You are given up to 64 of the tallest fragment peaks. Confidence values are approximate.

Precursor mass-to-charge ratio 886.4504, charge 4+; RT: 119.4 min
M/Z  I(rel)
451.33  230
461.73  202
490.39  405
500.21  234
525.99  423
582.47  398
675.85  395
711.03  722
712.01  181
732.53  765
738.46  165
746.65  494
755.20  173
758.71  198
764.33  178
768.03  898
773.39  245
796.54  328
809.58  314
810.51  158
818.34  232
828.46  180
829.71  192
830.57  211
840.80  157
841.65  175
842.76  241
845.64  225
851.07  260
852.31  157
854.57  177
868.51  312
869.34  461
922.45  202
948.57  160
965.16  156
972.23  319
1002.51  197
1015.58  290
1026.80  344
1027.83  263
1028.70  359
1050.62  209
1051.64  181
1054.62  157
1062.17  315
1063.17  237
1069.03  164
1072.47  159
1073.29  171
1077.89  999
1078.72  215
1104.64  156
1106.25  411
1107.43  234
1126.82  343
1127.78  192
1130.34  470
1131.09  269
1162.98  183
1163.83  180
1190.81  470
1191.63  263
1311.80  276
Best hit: [TMTpro]-FQSAAIGALQEASEAYLVGLFEDTNLC[Carbamidomethyl]AIH, probability 90%
Formula: C152[13C]7H245N37[15N]2O50S
Precursor mass error: +0.0 ppm
Explained intensity: 25%
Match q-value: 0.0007
Protein: Histone H3.3 (H3-3A, P84243)
Position in protein: 85-114
Precursor neutral mass: 3541.772 Da
Stretches of unproven order: F1-A4, G7-A8, S13-V18, E22-D23, T24-L26, C27-H30
Fragment assignments: 500.21 -> y4, 738.46 -> b4, 809.58 -> b5, 810.51 -> b5 M+1, 828.46 -> y7, 922.45 -> b6, 1026.80 -> y18^2, 1050.62 -> b8, 1062.17 -> y19^2, 1072.47 -> y9, 1077.89 -> b18^2, 1106.25 -> b19^2, 1126.82 -> y20^2, 1162.98 -> b20^2, 1190.81 -> y21^2

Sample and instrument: Sample: Homo sapiens. Conditions of this sample: material: retina (macular punch inferior to fovea); mixed in multiplex: post-mortem interval 12 h and 18 h, 7 donors; fraction: high pH fraction 31% acetonitrile. Cleaved with trypsin. Data were collected with CID fragmentation on Orbitrap Eclipse. Expect fragment mass errors of up to 0.5 m/z.